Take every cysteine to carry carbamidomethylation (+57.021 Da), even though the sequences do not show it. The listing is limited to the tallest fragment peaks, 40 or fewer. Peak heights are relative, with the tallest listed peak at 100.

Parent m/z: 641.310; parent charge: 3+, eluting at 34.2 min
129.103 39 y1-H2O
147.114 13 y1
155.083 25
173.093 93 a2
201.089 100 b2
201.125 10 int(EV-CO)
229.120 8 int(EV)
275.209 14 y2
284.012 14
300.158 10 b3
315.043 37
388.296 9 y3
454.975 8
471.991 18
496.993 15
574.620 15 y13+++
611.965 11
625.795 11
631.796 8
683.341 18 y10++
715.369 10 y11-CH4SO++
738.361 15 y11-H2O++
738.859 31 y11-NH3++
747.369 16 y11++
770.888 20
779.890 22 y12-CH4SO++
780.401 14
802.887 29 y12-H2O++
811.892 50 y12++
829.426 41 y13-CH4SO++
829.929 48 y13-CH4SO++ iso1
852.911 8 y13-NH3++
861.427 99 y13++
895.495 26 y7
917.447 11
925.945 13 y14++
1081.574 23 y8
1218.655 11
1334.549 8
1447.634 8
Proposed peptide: AEVEQM[Oxidation]HWSYQELKK, probability 90%
Modifications: oxidation on M6
Molecular formula: C85H128N22O27S
Explained intensity: 78%
Cleavages seen: 10 of 14
From protein: Centrosomal protein of 72 kDa (CEP72, Q9P209)
Observed mass: 1920.908 Da
Residues the ladder does not order: M6-H7, S9-E12

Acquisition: Sample species: Homo sapiens. The proteins underwent trypsin digestion. Fragmentation by HCD.